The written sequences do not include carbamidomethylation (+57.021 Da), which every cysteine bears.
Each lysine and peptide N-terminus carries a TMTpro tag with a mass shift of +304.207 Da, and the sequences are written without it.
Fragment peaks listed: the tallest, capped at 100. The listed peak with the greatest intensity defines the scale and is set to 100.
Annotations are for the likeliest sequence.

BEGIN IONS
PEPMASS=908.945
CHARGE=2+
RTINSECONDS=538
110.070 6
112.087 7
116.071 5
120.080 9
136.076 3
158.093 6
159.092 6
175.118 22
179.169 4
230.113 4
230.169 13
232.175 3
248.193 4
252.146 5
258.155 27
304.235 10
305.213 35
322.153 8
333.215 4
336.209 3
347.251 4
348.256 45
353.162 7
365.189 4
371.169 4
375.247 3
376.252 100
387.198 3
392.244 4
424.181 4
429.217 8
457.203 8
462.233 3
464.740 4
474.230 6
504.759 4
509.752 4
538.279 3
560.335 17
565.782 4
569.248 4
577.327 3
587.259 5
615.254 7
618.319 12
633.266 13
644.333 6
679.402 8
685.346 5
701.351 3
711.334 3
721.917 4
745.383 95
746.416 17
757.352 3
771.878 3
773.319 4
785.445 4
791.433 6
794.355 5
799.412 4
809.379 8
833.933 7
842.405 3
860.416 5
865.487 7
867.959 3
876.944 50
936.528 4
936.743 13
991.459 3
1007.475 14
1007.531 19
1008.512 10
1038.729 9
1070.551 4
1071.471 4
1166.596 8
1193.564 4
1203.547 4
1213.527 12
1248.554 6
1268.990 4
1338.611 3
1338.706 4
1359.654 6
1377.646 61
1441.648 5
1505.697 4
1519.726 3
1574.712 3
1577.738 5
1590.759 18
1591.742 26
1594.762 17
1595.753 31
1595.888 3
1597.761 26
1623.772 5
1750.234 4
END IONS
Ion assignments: y1 +R 175.118 | y2 +M[Oxidation] 322.153 | y7 809.379 | y9 +FD 1071.471 | y12 +PSW 1441.648 | b1 +A 376.252 | b3 +PS 560.335 | b4 +W 746.416 | b6 +FD 1008.512 | b8 +TG 1166.596 | y1-NH3 158.093 | y2-CH4SO 258.155 | y3-CH4SO 387.198 | y4-CH4SO 474.230 | y6-CH4SO 644.333 | y7-CH4SO 745.383 | y9-CH4SO 1007.475 | y10-CH4SO 1193.564 | y12-CH4SO 1377.646 | a1 348.256 | p-CH4SO(2+) 876.944 | int(PSW-H2O) 353.162 | int(PSW) 371.169 | int(PSWFD) 633.266 | Imm-R-NH3 112.087 | Imm-F 120.080 | Imm-W 159.092 | whole tag 305.213
Possible sequences:
#1 APSWFDTGLSEM[Oxidation]R (0.99)
Formula: C74[13C]7H122N18[15N]2O25S
Calculated monoisotopic mass: 1815.8786 Da
Protein: Alpha-crystallin B chain (CRYAB, P02511)
Location: 57-69

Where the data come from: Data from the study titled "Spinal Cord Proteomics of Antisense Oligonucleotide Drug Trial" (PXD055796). Sample organism: Homo sapiens. Sample conditions: run type: fraction series; material: spinal cord tissue; extract: high-pH reversed-phase peptide fraction; fraction: 86. Protease: trypsin. Recorded with HCD fragmentation (instrument: Orbitrap Astral).